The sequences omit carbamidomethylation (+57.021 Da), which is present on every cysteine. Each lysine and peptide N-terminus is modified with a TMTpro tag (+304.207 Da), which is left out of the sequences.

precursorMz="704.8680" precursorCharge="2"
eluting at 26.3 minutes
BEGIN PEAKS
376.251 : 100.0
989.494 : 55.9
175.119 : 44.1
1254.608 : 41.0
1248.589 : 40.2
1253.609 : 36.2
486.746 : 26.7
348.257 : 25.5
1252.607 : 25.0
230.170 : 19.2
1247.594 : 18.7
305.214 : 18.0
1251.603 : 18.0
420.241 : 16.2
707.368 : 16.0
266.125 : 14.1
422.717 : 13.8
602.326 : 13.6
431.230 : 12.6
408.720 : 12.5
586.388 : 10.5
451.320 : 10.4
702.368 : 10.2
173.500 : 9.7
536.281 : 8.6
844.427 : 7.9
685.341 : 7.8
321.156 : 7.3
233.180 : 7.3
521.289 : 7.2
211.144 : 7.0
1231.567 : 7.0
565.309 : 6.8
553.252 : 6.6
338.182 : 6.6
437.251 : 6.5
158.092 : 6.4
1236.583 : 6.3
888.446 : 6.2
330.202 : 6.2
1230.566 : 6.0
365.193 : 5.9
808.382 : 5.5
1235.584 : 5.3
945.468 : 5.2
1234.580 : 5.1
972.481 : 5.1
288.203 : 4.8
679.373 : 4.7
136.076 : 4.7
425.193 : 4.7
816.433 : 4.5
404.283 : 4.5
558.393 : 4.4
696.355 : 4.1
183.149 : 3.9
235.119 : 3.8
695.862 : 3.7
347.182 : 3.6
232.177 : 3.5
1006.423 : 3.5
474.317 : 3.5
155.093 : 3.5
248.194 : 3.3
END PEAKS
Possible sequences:
#1 DTWHQVYR - almost certain, 99%
Molecular formula: C58[13C]7H94N16[15N]2O17
Monoisotopic mass: 1407.7220 Da
Error: -0.4 ppm
Explained intensity: 38%
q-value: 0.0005
From protein: Dynamin-like GTPase OPA1, mitochondrial (Opa1, Q2TA68)
Organism: Rattus norvegicus
Order not fixed by the main ion series: none
Peak labels:
y7: 989.494
y1: 175.119
b5^2: 486.746
intact tag: 305.214
b1: 420.241
b3: 707.368
b4^2: 422.717
y5: 702.368
b6^2: 536.281
b4: 844.427
y5-17: 685.341
y2-17: 321.156
b2: 521.289
y4: 565.309
TWHQ internal: 553.252
y2: 338.182
y3: 437.251
y1-17: 158.092
y6: 888.446
HQV internal: 365.193
b5: 972.481
a3: 679.373
imm(Y): 136.076
TWH internal: 425.193
a4: 816.433
prec-17^2: 696.355
prec-18^2: 695.862

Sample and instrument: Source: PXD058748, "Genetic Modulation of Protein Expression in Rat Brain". This one is from Rattus norvegicus. Conditions of this sample: material: whole brain. Proteins were subjected to digestion with trypsin. The instrument in this experiment was Orbitrap Fusion; ions were fragmented by HCD.